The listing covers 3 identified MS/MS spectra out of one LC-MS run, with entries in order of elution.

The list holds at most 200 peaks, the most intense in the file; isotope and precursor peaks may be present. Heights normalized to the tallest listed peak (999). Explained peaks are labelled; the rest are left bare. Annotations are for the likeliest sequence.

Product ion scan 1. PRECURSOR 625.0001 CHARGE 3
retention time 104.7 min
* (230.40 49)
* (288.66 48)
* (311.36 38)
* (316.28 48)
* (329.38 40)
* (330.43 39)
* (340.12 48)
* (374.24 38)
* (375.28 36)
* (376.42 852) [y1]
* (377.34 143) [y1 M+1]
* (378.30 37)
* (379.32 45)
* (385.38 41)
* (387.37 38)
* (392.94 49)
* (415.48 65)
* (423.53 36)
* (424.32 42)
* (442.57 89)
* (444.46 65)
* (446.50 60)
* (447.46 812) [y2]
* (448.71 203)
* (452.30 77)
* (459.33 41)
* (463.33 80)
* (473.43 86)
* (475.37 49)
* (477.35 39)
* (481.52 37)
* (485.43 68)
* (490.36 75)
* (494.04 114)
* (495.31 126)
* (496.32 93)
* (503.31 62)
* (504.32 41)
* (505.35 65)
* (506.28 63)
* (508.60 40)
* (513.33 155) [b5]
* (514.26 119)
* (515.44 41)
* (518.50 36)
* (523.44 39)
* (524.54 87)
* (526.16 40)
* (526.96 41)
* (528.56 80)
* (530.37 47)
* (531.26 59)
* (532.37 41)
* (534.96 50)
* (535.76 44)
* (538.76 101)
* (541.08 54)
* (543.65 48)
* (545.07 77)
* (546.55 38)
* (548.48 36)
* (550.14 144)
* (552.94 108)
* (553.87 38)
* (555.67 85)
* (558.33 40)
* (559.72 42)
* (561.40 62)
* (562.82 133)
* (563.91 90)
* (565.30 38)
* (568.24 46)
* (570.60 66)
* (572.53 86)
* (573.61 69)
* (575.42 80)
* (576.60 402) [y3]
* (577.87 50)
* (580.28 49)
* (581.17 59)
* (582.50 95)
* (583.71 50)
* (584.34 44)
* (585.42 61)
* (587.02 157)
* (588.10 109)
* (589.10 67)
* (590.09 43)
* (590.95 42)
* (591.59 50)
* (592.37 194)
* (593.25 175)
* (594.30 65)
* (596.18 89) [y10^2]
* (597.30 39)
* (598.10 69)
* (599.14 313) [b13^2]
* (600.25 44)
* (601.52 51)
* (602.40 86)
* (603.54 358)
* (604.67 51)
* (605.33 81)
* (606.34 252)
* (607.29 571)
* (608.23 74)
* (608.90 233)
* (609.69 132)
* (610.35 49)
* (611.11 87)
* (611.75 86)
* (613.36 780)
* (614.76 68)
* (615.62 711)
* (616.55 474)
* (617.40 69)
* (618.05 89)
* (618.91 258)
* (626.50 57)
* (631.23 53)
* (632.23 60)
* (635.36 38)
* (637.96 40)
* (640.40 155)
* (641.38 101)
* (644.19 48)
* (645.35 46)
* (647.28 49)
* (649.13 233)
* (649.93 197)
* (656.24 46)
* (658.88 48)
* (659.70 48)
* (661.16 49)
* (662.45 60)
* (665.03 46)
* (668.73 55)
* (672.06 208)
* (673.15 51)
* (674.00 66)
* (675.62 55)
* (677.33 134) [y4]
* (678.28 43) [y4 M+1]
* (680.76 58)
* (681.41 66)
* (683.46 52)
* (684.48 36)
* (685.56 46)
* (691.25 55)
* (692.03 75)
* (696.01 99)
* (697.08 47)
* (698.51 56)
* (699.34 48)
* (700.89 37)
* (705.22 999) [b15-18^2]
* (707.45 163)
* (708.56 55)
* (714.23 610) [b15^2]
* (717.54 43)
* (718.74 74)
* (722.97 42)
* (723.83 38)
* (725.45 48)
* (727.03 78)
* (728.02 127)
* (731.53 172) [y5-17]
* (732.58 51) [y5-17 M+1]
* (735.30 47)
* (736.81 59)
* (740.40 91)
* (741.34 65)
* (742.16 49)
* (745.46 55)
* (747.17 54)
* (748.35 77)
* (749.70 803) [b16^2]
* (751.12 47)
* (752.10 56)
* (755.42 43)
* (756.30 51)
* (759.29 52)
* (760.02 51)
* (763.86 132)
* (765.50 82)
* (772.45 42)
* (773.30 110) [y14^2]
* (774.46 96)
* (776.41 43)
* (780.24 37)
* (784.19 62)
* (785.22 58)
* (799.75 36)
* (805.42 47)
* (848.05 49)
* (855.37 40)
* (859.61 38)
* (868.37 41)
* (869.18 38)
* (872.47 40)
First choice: EAQLALGNAAADATEAK(+229.16)
Posterior probability: 0.99
Could also be: n/a
Calculated mass: 1871.9792 Da
Precursor error: -0.4 ppm
Taxon: Mus musculus

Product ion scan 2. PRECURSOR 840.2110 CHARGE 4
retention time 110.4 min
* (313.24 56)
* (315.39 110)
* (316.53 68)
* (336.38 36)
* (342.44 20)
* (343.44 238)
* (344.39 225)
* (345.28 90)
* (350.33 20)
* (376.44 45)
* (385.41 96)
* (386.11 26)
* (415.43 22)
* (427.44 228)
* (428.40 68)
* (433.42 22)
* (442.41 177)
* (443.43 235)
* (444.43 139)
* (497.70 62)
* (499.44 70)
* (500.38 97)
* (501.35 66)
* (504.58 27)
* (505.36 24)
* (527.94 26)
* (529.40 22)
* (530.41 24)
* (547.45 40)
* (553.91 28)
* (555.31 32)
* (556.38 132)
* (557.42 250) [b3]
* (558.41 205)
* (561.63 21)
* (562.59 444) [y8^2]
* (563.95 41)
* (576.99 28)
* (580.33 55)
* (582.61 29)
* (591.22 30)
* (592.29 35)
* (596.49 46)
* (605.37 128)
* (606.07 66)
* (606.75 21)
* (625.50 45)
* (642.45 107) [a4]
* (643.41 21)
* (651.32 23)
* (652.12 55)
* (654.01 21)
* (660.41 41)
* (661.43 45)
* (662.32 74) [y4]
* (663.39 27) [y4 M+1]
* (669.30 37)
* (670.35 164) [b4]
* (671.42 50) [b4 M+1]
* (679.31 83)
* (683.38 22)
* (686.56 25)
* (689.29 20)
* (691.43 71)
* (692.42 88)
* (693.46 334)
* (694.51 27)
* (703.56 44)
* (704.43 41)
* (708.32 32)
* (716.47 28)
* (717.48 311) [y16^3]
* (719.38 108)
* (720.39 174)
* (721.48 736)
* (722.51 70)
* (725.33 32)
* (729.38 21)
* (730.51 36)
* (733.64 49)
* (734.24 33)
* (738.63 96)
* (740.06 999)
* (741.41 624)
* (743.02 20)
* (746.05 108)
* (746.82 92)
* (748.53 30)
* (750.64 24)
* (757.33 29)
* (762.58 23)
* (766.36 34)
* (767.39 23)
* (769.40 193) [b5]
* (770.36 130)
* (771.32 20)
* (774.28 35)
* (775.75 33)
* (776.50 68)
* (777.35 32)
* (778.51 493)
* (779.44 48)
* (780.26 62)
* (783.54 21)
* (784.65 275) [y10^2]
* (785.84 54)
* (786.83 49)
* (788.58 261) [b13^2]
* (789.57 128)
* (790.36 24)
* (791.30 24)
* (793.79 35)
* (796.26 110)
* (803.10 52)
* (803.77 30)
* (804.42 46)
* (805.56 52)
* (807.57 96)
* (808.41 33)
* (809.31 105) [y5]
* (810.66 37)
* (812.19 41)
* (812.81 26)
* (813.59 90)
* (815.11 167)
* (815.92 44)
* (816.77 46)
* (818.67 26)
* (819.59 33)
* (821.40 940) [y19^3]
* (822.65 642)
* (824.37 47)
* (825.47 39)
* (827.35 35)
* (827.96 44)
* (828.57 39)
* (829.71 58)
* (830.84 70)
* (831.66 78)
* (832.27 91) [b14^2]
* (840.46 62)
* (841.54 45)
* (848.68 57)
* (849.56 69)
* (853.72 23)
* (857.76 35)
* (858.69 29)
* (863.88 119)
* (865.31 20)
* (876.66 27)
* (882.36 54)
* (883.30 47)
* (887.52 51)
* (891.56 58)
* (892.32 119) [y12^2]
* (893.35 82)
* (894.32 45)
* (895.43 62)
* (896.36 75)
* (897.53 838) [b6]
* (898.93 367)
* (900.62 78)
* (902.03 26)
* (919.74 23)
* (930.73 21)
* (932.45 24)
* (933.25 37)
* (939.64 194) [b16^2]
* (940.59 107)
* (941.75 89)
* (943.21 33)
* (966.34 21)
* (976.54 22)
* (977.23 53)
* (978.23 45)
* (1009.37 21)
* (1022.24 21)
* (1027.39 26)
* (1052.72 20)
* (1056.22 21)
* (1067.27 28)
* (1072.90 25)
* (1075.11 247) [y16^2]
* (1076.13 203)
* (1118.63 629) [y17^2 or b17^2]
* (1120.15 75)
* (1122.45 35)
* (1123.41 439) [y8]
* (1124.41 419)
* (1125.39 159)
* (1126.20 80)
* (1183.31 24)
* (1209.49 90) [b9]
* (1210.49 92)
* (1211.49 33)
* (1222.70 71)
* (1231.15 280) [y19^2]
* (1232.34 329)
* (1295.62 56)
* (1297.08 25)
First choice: (+229.16)-AQQIVQPQSPVAVSQSK(+229.16)PGC(+57.02)FDNGK(+229.16)
Posterior probability: 0.99
Could also be: n/a
Calculated mass: 3356.8119 Da
Precursor error: +0.9 ppm
Taxon: Mus musculus

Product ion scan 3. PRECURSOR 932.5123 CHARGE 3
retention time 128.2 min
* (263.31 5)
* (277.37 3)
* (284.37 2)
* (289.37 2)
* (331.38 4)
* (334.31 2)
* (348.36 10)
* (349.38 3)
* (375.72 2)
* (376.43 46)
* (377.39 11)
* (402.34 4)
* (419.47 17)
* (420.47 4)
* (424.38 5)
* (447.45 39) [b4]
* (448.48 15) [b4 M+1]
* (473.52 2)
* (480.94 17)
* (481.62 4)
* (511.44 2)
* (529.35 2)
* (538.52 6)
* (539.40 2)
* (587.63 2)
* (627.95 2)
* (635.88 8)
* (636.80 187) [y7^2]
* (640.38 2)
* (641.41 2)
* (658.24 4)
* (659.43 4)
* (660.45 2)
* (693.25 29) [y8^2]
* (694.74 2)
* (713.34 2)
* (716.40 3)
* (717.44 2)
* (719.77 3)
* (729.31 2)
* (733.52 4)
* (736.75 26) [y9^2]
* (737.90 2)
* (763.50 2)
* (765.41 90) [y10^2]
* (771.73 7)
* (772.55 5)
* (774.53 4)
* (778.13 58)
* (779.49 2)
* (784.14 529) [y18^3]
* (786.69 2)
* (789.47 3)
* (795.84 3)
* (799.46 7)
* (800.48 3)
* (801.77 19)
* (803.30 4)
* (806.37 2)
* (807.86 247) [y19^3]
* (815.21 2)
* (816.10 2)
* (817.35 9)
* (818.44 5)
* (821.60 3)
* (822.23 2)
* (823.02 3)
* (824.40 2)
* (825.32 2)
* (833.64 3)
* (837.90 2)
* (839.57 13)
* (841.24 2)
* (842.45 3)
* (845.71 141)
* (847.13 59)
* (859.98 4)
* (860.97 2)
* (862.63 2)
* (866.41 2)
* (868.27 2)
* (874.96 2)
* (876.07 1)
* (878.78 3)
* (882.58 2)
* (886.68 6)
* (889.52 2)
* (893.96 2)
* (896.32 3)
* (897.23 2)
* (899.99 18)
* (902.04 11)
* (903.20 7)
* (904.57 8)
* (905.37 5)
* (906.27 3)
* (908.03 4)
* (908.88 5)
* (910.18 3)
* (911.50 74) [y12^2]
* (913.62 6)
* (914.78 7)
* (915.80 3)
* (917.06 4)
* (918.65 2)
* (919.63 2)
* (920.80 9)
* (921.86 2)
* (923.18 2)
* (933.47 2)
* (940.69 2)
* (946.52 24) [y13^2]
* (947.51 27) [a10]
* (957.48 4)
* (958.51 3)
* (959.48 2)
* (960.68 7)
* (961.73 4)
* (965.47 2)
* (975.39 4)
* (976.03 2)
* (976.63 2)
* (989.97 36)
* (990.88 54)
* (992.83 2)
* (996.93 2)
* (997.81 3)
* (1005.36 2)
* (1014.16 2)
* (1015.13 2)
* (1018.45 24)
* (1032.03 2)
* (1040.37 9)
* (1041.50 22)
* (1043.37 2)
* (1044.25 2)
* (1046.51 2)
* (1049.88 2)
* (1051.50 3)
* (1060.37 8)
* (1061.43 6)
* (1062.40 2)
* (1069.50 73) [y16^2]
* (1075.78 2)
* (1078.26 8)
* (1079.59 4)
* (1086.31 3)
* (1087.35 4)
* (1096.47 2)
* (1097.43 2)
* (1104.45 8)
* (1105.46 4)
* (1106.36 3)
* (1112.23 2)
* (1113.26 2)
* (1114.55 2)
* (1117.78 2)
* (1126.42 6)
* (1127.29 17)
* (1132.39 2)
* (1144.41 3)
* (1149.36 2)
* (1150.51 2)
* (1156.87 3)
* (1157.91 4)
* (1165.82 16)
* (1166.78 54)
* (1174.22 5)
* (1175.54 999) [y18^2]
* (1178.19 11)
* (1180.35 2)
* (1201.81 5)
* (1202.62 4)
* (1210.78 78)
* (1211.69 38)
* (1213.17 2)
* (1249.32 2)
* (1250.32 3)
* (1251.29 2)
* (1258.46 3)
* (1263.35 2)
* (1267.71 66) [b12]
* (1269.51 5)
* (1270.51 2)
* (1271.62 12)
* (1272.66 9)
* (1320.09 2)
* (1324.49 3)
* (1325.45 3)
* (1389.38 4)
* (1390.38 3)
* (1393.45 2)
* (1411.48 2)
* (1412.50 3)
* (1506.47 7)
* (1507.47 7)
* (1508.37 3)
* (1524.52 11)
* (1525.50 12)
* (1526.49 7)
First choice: VYLAPDGTSAEYGSIPVDINK(+229.16)K(+229.16)
Posterior probability: 0.99
Could also be: n/a
Calculated mass: 2794.5159 Da
Precursor error: -0.3 ppm

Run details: Sampled organism(s): Mus musculus. The study looks for cell-surface interaction partners of the glycan binding protein galectin-1 in mouse myoblasts, since these interactions influence myogenic differentiation. A proximity labeling (APEX) galectin-1 construct biotinylated nearby proteins, which were enriched on streptavidin and quantified by TMT-multiplexed LC-MS/MS. Lysate methanol-precipitated, dissolved in urea, reduced with TCEP, alkylated with iodoacetamide, biotinylated proteins enriched on streptavidin beads, trypsin digested, TMT labeled and pooled; EASY PepMap RSLC C18 nanoLC on Orbitrap Fusion Tribrid. Recorded for this sample: strain: C2C12; material: myoblast cells; treatment: APEX-galectin-1 proximity labeling; extract: streptavidin enrichment of biotinylated proteins. Digested with trypsin. How were the spectra acquired? On Orbitrap Fusion, using CID. Low-resolution MS/MS; allow 0.5 m/z on fragment masses.